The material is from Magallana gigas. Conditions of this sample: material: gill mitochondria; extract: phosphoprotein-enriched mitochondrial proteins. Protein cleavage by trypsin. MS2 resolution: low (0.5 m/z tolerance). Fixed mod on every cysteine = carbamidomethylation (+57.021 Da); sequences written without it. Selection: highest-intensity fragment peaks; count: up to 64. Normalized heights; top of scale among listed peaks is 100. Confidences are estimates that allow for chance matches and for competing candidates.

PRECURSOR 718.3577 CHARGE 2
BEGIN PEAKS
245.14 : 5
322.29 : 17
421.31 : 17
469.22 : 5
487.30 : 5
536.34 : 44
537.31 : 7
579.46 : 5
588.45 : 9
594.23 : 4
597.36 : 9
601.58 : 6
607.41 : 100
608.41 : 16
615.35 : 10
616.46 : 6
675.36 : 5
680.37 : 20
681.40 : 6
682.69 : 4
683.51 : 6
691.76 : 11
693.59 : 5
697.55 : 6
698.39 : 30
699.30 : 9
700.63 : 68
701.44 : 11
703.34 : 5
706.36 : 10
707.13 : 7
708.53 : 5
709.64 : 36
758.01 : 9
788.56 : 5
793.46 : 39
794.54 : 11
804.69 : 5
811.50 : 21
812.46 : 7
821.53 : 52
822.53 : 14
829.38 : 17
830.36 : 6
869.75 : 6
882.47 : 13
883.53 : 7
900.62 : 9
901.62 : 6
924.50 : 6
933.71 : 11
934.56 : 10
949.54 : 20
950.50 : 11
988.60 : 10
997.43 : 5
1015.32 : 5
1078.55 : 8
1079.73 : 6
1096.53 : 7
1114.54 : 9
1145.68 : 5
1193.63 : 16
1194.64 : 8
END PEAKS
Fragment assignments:
322.29: y(2)+
421.31: y(3)+
469.22: b(4)-H2O+
487.30: b(4)+
536.34: y(4)+
537.31: y(4)+ iso1
588.45: y(10)-H2O++
597.36: b(5)-H2O+ or y(10)++
607.41: y(5)+
608.41: y(5)+ iso1
615.35: b(5)+
698.39: b(6)-H2O+
703.34: y(6)-NH3+
709.64: p-H2O++
811.50: b(7)-H2O+
821.53: y(7)+
822.53: y(7)+ iso1
829.38: b(7)+
830.36: b(7)+ iso1
882.47: b(8)-H2O+
900.62: b(8)+
901.62: b(8)+ iso1
949.54: y(8)+
950.50: y(8)+ iso1
997.43: b(9)-H2O+
1078.55: y(9)+
1079.73: y(9)+ iso1
1096.53: b(10)-H2O+
1114.54: b(10)+
1193.63: y(10)+
1194.64: y(10)+ iso1
Best match: ELDEQTIADVFR
Confidence: 0.99
Modified residues: none | Theoretical neutral mass: 1434.6991 Da | Protein's organism: Magallana gigas | Precursor neutral mass: 1434.701 Da | Order not fixed by the main ion series: E1-L2, T6-I7, F11-R12